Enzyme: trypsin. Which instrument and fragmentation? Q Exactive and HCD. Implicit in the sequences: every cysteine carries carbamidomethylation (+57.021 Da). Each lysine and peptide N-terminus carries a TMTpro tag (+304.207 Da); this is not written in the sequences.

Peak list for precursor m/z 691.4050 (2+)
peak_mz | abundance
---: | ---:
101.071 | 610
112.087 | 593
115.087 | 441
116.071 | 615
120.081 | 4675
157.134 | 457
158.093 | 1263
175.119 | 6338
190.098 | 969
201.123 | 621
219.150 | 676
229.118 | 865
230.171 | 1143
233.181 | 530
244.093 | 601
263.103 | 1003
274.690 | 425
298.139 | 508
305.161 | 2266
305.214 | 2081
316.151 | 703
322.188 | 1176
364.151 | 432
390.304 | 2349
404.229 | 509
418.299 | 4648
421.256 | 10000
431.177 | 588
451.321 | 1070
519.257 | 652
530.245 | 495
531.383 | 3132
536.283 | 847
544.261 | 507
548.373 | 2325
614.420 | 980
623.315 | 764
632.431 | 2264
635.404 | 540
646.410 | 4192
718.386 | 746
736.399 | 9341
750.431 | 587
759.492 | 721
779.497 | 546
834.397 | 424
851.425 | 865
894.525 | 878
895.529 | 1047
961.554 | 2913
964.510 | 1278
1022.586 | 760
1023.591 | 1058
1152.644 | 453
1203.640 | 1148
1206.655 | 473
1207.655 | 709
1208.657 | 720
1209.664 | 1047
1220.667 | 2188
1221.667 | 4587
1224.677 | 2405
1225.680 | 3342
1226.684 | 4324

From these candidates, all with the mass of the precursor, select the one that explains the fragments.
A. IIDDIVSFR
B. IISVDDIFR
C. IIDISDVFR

IIDISDVFR, choice C.

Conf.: 99%
Assignments: y1 175.12, y2 322.19, y3 421.26, y4 536.28, y5 623.32, y6 736.40, y7 851.43, y8 964.51, b1 418.30, b2 531.38, b3 646.41, b4 759.49, b6 961.55, y1-NH3 158.09, y2-NH3 305.16, y3-NH3 404.23, y4-NH3 519.26, y6-H2O 718.39, y7-NH3 834.40, a1 390.30, int(IS) 201.12, int(ID) 229.12, int(DIS-H2O) 298.14, int(DIS) 316.15, int(DISD) 431.18, imm(R-NH3) 112.09, imm(F) 120.08, whole tag 305.21